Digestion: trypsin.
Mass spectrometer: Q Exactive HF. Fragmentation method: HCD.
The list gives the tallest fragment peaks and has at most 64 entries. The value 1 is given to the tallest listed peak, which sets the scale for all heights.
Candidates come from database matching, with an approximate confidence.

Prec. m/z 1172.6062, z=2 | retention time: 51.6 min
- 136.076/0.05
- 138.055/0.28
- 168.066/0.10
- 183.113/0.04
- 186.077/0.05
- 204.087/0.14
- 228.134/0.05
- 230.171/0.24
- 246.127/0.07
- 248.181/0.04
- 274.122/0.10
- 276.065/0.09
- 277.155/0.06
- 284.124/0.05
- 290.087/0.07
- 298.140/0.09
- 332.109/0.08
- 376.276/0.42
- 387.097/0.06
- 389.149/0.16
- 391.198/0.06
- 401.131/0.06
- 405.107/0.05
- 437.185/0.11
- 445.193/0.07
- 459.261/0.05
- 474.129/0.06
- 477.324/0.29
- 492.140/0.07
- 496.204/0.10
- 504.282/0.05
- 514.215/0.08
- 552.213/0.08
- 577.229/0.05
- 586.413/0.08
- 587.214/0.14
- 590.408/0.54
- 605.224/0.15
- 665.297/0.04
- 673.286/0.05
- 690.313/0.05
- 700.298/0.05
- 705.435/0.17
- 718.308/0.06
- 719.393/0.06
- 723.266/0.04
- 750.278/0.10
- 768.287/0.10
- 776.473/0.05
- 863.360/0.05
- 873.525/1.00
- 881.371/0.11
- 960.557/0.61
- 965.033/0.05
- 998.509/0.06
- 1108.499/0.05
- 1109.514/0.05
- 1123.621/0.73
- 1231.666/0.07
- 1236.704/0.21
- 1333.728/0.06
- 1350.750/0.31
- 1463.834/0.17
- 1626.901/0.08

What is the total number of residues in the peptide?
It has 18 residues.

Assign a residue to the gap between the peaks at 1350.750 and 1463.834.
The match is leucine or isoleucine (L/I): gap 113.084, residue mass 113.084.

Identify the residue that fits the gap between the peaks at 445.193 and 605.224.
Gap: 160.031 | Match: cysteine (C) with carbamidomethylation | Residue mass: 160.031

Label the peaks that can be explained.
136.08  imm. Y
183.11  b2-H2O
228.13  int. LN
230.17  tag ion
246.13  int. C[Carbamidomethyl]L-CO
274.12  int. C[Carbamidomethyl]L
276.07  int. DC[Carbamidomethyl]
277.16  int. LY
284.12  int. PAD
332.11  int. SED
376.28  y1
387.10  int. EDC[Carbamidomethyl]-H2O
389.15  int. DC[Carbamidomethyl]L
391.20  int. YLN
405.11  int. EDC[Carbamidomethyl]
437.19  int. C[Carbamidomethyl]LY
445.19  b4
477.32  y2
492.14  int. SEDC[Carbamidomethyl]
504.28  int. LYLN
552.21  int. DC[Carbamidomethyl]LY
577.23  a5
587.21  b5-H2O
590.41  y3
605.22  b5
690.31  a6
700.30  b6-H2O
705.44  y4
718.31  b6
776.47  y5
863.36  b7-H2O
873.53  y6
881.37  b7
960.56  y7
1108.50  b9
1123.62  y8
1236.70  y9
1333.73  y10-NH3
1350.75  y10
1463.83  y11
1626.90  y12

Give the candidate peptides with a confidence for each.
ISEDC[Carbamidomethyl]LYLNIYSPADLTK[TMT6plex] (99%)

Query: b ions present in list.
b4, b5, b6, b7 and b9.